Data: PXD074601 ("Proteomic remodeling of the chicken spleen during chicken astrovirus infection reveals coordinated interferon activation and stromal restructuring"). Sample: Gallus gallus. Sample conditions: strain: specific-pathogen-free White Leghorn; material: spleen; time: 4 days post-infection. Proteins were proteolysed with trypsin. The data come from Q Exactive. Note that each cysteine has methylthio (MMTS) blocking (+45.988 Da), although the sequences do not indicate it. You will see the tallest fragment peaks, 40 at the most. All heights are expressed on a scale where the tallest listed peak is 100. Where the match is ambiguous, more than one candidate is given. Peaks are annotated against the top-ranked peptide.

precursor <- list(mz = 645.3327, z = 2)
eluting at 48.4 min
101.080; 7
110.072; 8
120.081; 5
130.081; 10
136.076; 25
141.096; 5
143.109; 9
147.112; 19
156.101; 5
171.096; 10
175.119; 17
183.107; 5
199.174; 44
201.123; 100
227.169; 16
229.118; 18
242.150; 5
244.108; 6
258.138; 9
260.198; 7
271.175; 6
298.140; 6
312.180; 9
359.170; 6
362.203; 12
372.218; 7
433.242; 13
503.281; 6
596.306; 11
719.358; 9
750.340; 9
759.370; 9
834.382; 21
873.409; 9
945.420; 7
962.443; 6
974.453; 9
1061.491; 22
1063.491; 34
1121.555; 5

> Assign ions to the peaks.
y1 147.112
y2 260.198
y3-NH3 372.218
y4 503.281
y6 719.358
y7 834.382
y8-NH3 945.420
y8 962.443
y9 1063.491

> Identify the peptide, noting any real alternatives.
1) LITQDSENELK (99%)
Apparently also in the isolation window: DISTNYYASQK/2 at m/z 645.30, with b2 229.118, y3 362.203, y4 433.242, y5 596.306, y6 759.370, y7 873.409, y8 974.453, y9 1061.491